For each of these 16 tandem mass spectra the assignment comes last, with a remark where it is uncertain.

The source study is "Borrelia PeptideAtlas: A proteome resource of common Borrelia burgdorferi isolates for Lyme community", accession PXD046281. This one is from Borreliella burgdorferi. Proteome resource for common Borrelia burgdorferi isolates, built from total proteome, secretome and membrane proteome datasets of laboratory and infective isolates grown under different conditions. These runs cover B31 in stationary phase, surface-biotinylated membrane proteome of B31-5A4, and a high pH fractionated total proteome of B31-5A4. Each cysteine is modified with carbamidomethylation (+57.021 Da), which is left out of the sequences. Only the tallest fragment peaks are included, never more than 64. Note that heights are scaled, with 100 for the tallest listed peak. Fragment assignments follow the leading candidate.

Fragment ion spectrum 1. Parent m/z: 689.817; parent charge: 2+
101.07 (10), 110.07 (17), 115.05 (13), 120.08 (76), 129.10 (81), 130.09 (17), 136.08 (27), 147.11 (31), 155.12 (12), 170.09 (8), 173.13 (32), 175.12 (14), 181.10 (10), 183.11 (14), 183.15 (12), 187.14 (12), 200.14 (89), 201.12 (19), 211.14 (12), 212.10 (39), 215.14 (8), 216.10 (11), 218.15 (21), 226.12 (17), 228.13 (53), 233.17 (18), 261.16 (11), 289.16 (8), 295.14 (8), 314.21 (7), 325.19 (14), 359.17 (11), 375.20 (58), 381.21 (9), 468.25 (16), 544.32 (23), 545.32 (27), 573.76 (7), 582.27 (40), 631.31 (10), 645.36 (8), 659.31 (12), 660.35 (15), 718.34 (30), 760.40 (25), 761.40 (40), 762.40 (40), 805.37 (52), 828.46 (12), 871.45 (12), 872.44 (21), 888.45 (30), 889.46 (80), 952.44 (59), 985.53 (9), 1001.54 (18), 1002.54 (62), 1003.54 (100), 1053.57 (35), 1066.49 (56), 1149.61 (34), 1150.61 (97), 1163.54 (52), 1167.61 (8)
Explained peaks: {"Imm-F": 120.08, "y1-18": 129.10, "y1-17": 130.09, "Imm-Y": 136.08, "y1": 147.11, "y2-18": 200.14, "y2-17": 201.12, "y2": 218.15, "internal-PNF": 359.17, "y3": 381.21, "y4": 468.25, "y10-17(2+)": 573.76, "y10(2+)": 582.27, "y5": 631.31, "y6": 718.34, "y7": 805.37, "y8": 952.44, "y9": 1066.49, "y10": 1163.54}
Plausible peptides:
1. [+42.0106]-ATPNFSSYSYAK at M+1 (90%)

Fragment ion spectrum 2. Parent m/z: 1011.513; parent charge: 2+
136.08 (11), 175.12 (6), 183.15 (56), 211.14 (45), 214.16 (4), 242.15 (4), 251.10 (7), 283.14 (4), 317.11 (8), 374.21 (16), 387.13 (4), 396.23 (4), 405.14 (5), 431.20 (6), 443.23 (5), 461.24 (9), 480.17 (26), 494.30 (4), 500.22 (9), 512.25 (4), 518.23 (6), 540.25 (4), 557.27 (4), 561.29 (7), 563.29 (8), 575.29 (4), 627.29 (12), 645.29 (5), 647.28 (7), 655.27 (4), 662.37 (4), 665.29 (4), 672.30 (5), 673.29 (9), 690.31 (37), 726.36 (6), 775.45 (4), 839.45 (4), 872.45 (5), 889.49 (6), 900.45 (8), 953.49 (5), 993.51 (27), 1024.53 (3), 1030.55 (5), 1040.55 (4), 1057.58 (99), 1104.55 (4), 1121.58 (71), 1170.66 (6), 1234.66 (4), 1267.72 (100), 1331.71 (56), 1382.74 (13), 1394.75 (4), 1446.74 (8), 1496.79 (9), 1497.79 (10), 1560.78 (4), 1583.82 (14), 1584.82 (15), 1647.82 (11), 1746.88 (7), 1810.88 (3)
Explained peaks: {"Imm-Y": 136.08, "y1": 175.12, "a2": 183.15, "b2": 211.14, "internal-YS": 251.10, "internal-PAN": 283.14, "internal-SND": 317.11, "b3": 374.21, "internal-IPAN": 396.23, "b4-18": 443.23, "b4": 461.24, "internal-YSND": 480.17, "b5-18": 557.27, "y10(2+)": 561.29, "y5-64": 563.29, "b5": 575.29, "y5": 627.29, "y6-64": 662.37, "b6-18": 672.30, "b6-17": 673.29, "b6": 690.31, "y6": 726.36, "y7-64": 775.45, "y7": 839.45, "a8": 872.45, "y8-64": 889.49, "b8": 900.45, "y8": 953.49, "y9": 1024.53, "y10-64": 1057.58, "y10-17": 1104.55, "y10": 1121.58, "y11-64": 1170.66, "y11": 1234.66, "y12-64": 1267.72, "y12": 1331.71, "y13-64": 1382.74, "b13": 1394.75, "y13": 1446.74, "y14-64": 1496.79, "y14-64+i": 1497.79, "y14": 1560.78, "y15-64": 1583.82, "y15-64+i": 1584.82, "y15": 1647.82, "y16-64": 1746.88, "y16": 1810.88}
Plausible peptides:
1. PIYSNDPIPANLVGM[+15.9949]TFR at M+1 (99%)

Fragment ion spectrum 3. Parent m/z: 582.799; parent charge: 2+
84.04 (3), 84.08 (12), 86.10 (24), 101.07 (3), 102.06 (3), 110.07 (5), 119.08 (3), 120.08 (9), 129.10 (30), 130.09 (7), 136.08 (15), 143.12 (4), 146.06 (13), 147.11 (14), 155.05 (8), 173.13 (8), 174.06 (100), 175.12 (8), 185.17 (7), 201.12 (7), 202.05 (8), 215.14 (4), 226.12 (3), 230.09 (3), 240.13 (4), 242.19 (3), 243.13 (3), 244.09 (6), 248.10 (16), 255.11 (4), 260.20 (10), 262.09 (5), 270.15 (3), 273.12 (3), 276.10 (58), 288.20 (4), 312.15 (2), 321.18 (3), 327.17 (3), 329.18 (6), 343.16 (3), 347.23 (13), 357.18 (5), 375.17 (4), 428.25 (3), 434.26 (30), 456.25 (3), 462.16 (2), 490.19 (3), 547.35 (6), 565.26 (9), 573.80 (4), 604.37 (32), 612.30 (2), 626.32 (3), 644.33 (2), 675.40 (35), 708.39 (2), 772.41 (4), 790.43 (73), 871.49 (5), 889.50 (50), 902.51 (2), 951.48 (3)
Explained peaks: -
Plausible peptides: no confident match

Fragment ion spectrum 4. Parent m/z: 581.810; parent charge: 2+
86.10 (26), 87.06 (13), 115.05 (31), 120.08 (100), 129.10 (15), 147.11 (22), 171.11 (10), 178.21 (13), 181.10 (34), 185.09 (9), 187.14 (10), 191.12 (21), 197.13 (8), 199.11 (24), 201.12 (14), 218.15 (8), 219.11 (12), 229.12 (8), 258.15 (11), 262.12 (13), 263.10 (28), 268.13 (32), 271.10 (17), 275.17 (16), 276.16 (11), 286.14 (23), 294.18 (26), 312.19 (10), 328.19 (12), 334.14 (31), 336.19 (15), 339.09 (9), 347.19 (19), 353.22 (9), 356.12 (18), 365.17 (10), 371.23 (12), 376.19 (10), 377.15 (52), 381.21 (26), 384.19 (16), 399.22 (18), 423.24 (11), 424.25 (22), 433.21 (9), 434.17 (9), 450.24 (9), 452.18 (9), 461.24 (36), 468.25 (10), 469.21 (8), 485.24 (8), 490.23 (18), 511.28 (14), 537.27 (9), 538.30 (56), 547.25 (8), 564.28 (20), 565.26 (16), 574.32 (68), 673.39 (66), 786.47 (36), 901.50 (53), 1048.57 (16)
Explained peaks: {"Imm-L/I": 86.10, "Imm-N": 87.06, "Imm-F": 120.08, "y1-18": 129.10, "y1": 147.11, "y2-18": 258.15, "y2": 276.16, "internal-DLV": 328.19, "y3": 347.19, "internal-FDL": 376.19, "y4": 461.24, "y5": 574.32, "y6": 673.39, "y7": 786.47, "y8": 901.50, "y9": 1048.57}
Plausible peptides:
1. [+42.0106]-AFDLVLNAEK at M+1 (90%)

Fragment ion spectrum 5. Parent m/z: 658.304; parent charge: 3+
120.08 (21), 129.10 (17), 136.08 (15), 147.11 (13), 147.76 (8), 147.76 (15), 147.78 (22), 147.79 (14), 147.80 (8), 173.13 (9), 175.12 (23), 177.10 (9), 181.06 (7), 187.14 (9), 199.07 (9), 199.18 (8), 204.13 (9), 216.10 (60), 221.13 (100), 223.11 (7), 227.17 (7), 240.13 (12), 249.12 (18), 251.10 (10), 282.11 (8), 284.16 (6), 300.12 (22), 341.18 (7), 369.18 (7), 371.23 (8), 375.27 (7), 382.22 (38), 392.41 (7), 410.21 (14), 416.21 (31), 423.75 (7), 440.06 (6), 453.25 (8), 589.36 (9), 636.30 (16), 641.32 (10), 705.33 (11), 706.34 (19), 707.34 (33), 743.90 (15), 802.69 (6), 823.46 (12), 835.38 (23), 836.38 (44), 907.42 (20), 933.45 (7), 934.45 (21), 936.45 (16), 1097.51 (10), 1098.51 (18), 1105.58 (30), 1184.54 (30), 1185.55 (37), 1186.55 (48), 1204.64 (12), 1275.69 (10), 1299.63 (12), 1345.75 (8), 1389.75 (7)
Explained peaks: -
Plausible peptides: no confident match

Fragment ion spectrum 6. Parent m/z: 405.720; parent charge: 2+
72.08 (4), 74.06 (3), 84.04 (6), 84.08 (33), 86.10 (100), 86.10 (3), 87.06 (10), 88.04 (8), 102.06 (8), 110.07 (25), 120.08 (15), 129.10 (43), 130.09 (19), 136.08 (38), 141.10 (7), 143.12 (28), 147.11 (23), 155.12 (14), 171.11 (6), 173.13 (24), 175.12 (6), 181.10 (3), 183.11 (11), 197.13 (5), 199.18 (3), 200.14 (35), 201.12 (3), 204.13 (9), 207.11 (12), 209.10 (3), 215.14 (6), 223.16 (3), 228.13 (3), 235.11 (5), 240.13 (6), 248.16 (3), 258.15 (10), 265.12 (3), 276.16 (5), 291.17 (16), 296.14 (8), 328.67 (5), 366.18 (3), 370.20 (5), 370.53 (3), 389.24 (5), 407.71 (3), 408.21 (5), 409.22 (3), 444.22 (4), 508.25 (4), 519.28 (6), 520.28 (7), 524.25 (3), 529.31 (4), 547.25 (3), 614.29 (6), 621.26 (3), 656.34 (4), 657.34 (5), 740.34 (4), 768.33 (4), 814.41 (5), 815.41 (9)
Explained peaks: {"Imm-K-17": 84.08, "Imm-L/I": 86.10, "y1-18": 129.10, "y1-17": 130.09, "Imm-Y": 136.08, "y1": 147.11, "internal-LGS-18": 240.13, "internal-LGS": 258.15, "y3": 291.17, "y5": 519.28, "b4": 520.28}
Plausible peptides:
1. KYN[+0.9840]LGSK (95%)

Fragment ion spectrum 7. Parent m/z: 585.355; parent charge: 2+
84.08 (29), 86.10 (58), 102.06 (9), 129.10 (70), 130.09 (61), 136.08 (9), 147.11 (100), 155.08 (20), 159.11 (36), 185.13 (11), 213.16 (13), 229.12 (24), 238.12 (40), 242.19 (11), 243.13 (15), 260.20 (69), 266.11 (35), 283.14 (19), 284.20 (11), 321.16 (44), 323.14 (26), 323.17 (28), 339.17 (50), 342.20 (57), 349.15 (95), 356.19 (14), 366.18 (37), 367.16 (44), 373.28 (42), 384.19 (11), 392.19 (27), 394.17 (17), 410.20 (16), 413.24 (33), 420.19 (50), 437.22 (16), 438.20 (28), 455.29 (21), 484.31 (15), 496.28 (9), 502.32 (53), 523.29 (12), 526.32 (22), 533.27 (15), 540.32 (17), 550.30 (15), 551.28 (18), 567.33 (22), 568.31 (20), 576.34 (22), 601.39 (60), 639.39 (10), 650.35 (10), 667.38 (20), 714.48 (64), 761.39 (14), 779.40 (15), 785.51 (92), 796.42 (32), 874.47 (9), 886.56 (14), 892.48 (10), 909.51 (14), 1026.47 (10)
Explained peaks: -
Plausible peptides: no peptide assigned

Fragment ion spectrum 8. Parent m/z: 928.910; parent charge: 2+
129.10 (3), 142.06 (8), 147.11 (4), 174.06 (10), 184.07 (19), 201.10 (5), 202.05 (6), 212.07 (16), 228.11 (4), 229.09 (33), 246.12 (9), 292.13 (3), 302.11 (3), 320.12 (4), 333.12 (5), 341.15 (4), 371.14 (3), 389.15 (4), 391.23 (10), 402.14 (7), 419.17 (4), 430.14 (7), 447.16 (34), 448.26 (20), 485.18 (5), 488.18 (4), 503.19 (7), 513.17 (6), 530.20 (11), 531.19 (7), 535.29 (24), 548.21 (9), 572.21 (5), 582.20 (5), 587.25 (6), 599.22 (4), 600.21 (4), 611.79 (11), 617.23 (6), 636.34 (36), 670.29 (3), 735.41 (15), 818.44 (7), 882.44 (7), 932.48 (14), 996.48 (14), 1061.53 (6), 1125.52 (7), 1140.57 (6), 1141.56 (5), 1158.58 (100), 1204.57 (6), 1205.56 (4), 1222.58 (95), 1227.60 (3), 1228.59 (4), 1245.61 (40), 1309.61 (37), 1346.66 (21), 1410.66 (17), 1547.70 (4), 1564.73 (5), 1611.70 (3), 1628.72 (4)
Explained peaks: -
Plausible peptides: unidentified

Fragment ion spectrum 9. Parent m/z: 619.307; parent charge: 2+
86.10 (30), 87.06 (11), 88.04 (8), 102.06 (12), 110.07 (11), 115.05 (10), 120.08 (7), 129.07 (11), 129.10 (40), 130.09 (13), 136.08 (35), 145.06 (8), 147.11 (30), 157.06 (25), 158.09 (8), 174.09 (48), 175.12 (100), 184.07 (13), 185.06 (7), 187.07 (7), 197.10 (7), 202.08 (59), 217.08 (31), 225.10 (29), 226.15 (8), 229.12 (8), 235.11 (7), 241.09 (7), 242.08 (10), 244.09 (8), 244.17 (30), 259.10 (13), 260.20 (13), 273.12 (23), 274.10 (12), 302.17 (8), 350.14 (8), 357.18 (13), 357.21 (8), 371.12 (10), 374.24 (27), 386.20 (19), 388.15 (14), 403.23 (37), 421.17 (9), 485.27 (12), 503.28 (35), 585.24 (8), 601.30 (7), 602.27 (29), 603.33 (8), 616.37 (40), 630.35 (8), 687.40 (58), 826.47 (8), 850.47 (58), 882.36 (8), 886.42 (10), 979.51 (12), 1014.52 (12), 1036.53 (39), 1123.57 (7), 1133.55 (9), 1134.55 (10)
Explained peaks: {"Imm-L/I": 86.10, "a1": 87.06, "y1-18": 129.10, "y1-17": 130.09, "Imm-Y": 136.08, "y1": 147.11, "a2": 174.09, "b2-18": 184.07, "b2-17": 185.06, "b2": 202.08, "y2": 260.20, "y3-17": 357.21, "y3": 374.24, "y4-17": 485.27, "y9": 1123.57}
Plausible peptides:
1. NSKQN[+0.9840]YQNLK (45%)
2. NSKQNYQ[+0.9840]NLK (30%)
3. NSKQ[+0.9840]NYQNLK (15%)

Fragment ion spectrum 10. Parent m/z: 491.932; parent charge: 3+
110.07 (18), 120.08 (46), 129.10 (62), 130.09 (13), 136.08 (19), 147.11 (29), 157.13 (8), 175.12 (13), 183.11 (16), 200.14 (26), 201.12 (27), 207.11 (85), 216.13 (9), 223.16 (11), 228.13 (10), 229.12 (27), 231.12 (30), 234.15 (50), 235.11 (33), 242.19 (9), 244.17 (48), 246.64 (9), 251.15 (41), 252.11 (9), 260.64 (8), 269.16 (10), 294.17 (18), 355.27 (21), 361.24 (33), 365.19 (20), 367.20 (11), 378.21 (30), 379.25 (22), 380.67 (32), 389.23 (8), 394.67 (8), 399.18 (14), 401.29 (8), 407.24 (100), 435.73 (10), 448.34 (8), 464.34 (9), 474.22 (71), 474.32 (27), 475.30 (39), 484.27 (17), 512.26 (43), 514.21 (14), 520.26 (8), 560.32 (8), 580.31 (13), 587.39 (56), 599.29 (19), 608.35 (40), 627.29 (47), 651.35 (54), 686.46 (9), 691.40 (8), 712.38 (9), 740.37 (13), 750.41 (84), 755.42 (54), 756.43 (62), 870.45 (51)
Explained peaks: {"Imm-F": 120.08, "y1-18": 129.10, "y1-17": 130.09, "y1": 147.11, "y2-18": 216.13, "b2": 231.12, "y2": 234.15, "y6(2+)": 378.21, "y7(2+)": 435.73, "y5": 608.35, "y6": 755.42, "y7": 870.45}
Plausible peptides:
1. MVLFLN[+0.9840]FLNFSK (99%)

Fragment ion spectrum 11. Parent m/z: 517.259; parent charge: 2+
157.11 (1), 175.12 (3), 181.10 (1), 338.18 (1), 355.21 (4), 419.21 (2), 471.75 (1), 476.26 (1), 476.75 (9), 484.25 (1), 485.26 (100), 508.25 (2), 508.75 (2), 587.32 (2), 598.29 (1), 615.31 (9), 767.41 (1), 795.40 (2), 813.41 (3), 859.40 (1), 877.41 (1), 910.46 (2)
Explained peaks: -
Plausible peptides: unidentified

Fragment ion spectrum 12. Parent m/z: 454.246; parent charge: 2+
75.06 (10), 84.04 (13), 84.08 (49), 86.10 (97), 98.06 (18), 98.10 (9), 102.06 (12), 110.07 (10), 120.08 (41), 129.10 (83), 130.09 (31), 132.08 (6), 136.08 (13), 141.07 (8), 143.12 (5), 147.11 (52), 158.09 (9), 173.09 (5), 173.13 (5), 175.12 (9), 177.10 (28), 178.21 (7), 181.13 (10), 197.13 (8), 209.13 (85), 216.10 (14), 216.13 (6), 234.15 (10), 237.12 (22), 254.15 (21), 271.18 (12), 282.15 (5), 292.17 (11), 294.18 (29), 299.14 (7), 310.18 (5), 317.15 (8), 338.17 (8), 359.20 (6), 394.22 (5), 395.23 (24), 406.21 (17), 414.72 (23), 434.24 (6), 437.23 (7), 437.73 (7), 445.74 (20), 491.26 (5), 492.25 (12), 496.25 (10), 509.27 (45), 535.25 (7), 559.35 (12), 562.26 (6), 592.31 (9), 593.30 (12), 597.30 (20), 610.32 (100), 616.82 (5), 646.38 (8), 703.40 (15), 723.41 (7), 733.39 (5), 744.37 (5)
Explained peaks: {"Imm-K-17": 84.08, "Imm-L/I": 86.10, "Imm-F": 120.08, "y1-18": 129.10, "y1-17": 130.09, "y1": 147.11, "y2": 294.18, "b5-17(2+)": 299.14, "y5-18(2+)": 310.18, "y3": 395.23, "prec-17(2+)": 445.74, "y4-18": 491.26, "y4-17": 492.25, "b4-17": 496.25, "y4": 509.27, "b5-17": 597.30, "b6-17": 744.37}
Plausible peptides:
1. [+42.0106]-N[+0.9840]IKNTFK (90%)

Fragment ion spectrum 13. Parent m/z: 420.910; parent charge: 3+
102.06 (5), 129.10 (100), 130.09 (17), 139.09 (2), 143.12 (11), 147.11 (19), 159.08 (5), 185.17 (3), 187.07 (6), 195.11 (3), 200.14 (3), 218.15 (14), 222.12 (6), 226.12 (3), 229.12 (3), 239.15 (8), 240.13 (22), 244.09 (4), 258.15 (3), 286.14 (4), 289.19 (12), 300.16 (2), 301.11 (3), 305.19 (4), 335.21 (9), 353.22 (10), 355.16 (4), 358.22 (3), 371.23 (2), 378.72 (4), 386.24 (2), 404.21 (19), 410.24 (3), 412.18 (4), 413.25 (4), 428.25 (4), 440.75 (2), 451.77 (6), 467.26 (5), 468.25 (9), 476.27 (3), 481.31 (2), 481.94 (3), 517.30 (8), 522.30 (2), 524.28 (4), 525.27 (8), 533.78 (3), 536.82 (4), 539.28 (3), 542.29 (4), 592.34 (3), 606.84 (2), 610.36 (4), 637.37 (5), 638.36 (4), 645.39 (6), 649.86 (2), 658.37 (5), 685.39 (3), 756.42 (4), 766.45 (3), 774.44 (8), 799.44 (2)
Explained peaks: {"y1-18": 129.10, "y1-17": 130.09, "y1": 147.11, "b2": 159.08, "y2-18": 200.14, "y2": 218.15, "internal-LAN[+0.9840]": 300.16, "y4": 404.21, "y5": 517.30}
Plausible peptides:
1. TGAKSSVILAN[+0.9840]AK (99%)

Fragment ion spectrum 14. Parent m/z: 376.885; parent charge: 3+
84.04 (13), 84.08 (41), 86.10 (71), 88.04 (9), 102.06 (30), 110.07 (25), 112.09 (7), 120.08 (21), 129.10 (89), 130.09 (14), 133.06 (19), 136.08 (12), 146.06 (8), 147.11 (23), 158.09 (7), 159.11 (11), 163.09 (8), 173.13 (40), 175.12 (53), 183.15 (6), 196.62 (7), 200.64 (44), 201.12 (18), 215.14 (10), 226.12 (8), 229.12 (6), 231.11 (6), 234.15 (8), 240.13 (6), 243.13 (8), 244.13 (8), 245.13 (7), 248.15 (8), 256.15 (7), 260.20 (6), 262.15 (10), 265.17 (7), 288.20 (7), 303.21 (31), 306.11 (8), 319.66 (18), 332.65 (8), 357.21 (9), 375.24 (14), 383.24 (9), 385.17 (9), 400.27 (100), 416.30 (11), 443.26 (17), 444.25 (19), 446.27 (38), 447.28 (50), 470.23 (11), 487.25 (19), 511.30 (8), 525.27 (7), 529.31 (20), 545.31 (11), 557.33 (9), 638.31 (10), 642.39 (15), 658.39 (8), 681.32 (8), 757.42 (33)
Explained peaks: {"Imm-E-18": 84.04, "Imm-K-17": 84.08, "Imm-L/I": 86.10, "Imm-D": 88.04, "a1": 102.06, "Imm-R-17": 112.09, "y1-17": 158.09, "y1": 175.12, "y3(2+)": 200.64, "a2": 215.14, "b2": 243.13, "y4-18(2+)": 256.15, "y2": 303.21, "internal-LKD": 357.21, "y3-17": 383.24, "y3": 400.27, "y7(2+)": 443.26, "y4-18": 511.30, "y4": 529.31, "y5": 642.39, "y6": 757.42}
Plausible peptides:
1. [+42.0106]-SLKDIEPKR at M+1 (90%)

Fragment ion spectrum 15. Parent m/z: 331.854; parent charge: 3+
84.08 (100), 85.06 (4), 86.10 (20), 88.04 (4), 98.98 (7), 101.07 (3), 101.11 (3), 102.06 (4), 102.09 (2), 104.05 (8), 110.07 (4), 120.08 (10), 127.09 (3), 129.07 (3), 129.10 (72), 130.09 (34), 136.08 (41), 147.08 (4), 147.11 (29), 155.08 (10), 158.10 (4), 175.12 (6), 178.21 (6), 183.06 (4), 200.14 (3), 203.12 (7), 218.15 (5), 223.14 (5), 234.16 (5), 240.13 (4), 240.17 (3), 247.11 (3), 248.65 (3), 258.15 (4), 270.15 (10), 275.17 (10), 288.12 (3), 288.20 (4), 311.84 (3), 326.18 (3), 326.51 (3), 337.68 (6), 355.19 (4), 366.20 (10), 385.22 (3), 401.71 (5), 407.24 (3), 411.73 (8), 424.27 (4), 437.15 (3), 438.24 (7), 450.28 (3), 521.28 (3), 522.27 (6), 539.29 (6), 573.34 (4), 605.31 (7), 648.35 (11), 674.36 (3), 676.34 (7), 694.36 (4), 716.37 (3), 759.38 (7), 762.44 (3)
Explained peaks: -
Plausible peptides: unknown

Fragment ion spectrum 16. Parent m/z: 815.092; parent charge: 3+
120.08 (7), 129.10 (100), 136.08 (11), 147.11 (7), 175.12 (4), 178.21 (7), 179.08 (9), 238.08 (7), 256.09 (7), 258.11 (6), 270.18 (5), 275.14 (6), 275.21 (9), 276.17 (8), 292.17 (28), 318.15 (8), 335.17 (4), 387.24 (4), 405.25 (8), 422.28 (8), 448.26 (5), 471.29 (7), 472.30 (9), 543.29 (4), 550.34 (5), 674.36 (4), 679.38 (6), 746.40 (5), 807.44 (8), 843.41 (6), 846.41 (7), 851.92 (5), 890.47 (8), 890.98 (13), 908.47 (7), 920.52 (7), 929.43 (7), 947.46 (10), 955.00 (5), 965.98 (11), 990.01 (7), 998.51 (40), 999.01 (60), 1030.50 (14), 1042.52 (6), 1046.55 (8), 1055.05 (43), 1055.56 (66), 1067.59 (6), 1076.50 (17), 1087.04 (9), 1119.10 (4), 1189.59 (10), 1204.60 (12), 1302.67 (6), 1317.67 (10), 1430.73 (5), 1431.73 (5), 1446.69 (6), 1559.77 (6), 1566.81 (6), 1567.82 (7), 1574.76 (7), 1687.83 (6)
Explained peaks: {"Imm-F": 120.08, "y1-18": 129.10, "Imm-Y": 136.08, "y1": 147.11, "y2": 275.21, "y3-17": 405.25, "y3": 422.28, "y4": 550.34, "y5": 679.38, "y19(3+)": 746.40, "y6": 807.44, "y15(2+)": 890.47, "y15(2+)+i": 890.98, "y7": 920.52, "y16(2+)": 955.00, "y17-17(2+)": 990.01, "y17(2+)": 998.51, "y17(2+)+i": 999.01, "y18-17(2+)": 1046.55, "y18(2+)": 1055.05, "y18(2+)+i": 1055.56, "y8": 1067.59, "y19(2+)": 1119.10, "y13": 1566.81, "y13+i": 1567.82}
Plausible peptides:
1. [+42.0106]-YKISEGRPTTAEFLQEQFKK at M+1 (99%)